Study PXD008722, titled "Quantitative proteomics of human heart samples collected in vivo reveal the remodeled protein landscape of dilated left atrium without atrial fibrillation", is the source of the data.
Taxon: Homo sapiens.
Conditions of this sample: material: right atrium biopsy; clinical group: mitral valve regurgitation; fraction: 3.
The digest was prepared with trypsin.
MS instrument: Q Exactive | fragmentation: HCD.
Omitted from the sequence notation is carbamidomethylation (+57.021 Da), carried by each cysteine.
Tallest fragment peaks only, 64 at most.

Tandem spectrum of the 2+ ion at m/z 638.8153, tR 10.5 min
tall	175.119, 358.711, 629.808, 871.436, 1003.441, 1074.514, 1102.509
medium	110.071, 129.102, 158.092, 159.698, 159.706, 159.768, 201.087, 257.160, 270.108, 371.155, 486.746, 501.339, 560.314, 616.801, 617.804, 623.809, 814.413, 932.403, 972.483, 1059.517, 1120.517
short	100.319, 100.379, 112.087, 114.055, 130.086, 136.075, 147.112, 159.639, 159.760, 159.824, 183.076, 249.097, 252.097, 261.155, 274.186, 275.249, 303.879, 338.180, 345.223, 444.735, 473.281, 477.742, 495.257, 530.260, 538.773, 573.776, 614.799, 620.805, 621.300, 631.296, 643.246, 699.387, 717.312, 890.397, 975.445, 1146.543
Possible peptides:
1) (ac)-ASSTGDRSQAVR - 99%
Mods: acetylation on the N-terminus
Molecular formula: C49H85N19O21
Calculated monoisotopic mass: 1275.6167 Da
Explained intensity: 73%
Source protein: Alanine aminotransferase 1 (GPT, P24298)
Protein's organism: Homo sapiens
Order taken from the database: G5-D6
Marked peaks: 175.119 y1 +R | 274.186 y2 +V | 345.223 y3 +A | 473.281 y4 +Q | 560.314 y5 +S | 358.711 y6++ +R | 444.735 y8++ +GD | 495.257 y9++ +T | 538.773 y10++ +S | 114.055 b1 +(ac)-A | 201.087 b2 +S | 717.312 b7 | 932.403 b9 +SQ | 1003.441 b10 +A | 1102.509 b11 +V | 158.092 y1-NH3 | 257.160 y2-NH3 | 699.387 y6-NH3 | 814.413 y7-NH3 | 871.436 y8-NH3 | 972.483 y9-NH3 | 486.746 y9-NH3++ | 1059.517 y10-NH3 | 530.260 y10-NH3++ | 1146.543 y11-NH3 | 573.776 y11-NH3++ | 183.076 b2-H2O | 270.108 b3-H2O | 371.155 b4-H2O | 975.445 a10 | 1074.514 a11 | 629.808 parent-H2O++ | 112.087 imm(R-NH3)